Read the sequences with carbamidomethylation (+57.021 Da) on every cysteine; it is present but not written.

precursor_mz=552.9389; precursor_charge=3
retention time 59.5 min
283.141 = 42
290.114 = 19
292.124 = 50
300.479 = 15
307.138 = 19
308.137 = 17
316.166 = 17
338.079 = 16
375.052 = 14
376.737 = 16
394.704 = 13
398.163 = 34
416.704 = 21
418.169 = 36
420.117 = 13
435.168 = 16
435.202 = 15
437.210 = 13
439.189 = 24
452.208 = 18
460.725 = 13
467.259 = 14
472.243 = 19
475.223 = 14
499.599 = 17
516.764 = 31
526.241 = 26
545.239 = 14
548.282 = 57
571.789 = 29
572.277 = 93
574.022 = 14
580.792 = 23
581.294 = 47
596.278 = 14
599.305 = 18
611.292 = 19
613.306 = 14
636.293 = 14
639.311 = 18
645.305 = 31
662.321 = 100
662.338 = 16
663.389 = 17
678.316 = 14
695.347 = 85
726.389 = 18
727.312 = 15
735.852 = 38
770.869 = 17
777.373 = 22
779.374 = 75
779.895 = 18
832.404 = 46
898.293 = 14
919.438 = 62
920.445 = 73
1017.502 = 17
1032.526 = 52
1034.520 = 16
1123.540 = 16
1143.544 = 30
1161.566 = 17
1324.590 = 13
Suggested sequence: VSFYQLSHFLQCK, 99%
PTMs: only the fixed ones
Chemical formula: C77H113N19O20S
Monoisotopic mass: 1655.8130 Da
Explained intensity: 53%
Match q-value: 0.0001
Protein: Sarcoplasmic/endoplasmic reticulum calcium ATPase 2 (ATP2A2, P16615)
Species: Homo sapiens
Precursor neutral mass: 1655.795 Da
Ions assigned: [(307.138, "y(2) +CK"), (435.202, "y(3) +Q"), (548.282, "y(4) +L"), (695.347, "y(5) +F"), (832.404, "y(6) +H"), (416.704, "y(6)++"), (919.438, "y(7) +S"), (1032.526, "y(8) +L"), (516.764, "y(8)++"), (580.792, "y(9)++ +Q"), (662.321, "y(10)++ +Y"), (735.852, "y(11)++ +F"), (779.374, "y(12)++ +S"), (290.114, "y(2)-NH3"), (418.169, "y(3)-NH3"), (678.316, "y(5)-NH3"), (1143.544, "y(9)-NH3"), (571.789, "y(9)-H2O++"), (572.277, "y(9)-NH3++"), (770.869, "y(12)-NH3++"), (316.166, "b(3)-H2O"), (292.124, "internal YQ")]

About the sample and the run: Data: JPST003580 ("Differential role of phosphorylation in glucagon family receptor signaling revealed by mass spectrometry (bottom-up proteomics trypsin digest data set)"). Organism(s): Homo sapiens. Experimental condition: strain: FreeStyle 293-F; material: cells; treatment: vehicle (DMSO); time: 10 min. Digestion enzyme: trypsin.